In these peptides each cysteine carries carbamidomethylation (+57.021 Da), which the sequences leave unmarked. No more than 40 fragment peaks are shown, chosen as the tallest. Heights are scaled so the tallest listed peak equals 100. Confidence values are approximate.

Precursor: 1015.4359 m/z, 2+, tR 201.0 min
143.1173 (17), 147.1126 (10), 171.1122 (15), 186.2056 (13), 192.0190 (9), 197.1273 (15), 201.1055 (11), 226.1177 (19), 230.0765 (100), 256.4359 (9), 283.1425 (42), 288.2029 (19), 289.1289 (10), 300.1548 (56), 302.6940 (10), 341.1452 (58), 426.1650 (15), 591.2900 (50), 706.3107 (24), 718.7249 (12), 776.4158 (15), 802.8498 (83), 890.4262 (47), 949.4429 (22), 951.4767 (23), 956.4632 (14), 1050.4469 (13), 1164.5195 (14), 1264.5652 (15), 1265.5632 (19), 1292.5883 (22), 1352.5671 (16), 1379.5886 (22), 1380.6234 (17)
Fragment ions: y1 +K = 147.11; y5 = 591.29; y6 +D = 706.31; y11 = 1264.57; y12 +D = 1379.59; y14^2 +PQ = 802.85; b3 +FYD = 426.17; a2 = 283.14; int. DPQ = 341.15; y11 13C = 1265.56
Match: FYDPQDGCVEIDGCNIK (prob. 90%)
PTMs: only the fixed ones; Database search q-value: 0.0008; Source protein: Uncharacterized protein (TRIADDRAFT_54423, B3RRZ8); Residues: 410-426; Residues the ladder does not order: F1-D3, P4-Q5, G7-I11, G13-I16

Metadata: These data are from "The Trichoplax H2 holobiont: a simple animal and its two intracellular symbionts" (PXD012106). Taxonomy: Trichoplax sp. H2. FASP digestion of pooled Trichoplax (10 or 30 animals), 0.8-3 ug peptide, nanoLC 75 cm C18 column with 460 min gradient, Q Exactive Plus. The sample: material: whole animals. Proteins were digested with trypsin. Fragmentation method: HCD.